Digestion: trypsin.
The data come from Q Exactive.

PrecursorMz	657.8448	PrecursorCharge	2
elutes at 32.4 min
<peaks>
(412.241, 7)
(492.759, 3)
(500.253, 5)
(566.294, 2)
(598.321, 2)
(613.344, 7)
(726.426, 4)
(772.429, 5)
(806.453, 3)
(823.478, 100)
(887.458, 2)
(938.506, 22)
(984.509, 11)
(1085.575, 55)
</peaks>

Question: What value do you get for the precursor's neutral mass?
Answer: 1313.675 Da, calculated as (m/z − 1.00728) × 2.

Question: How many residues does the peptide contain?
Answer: 11 residues long.

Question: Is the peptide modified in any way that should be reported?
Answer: No modifications to list.

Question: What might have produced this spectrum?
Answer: TQFDPLLNNPR (99%)

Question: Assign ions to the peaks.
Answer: 412.241 y7++ | 500.253 y4+ | 598.321 y10-H2O++ | 613.344 y5+ | 726.426 y6+ | 806.453 y7-NH3+ | 823.478 y7+ | 938.506 y8+ | 1085.575 y9+

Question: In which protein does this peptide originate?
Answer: (thale cress) hypothetical protein (AT9943_LOCUS20710, A0A7G2FIE4), residues 594 to 604 (not unique: other genes encoding it, 3).